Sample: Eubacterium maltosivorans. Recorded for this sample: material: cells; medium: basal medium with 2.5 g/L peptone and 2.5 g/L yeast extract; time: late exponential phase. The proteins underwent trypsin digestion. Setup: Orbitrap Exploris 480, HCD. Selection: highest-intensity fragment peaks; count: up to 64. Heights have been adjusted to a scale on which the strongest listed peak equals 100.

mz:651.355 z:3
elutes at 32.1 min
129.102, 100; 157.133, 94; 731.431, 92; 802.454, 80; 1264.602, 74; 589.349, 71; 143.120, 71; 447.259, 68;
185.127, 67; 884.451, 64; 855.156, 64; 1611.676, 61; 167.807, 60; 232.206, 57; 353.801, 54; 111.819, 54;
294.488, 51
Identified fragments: y5 at 589.349, y7 at 731.431, y8 at 802.454, y12 at 1264.602, y16 2+ at 884.451, b2 at 185.127, b4 at 447.259, y1-H2O at 129.102, a2 at 157.133
Ranked matches:
1. IAYVLKDTDMAAAVETLK (0.90)
Mods: none | Backbone bonds with an ion: 6 of 17 | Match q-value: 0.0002 | Neutral mass: 1951.043 Da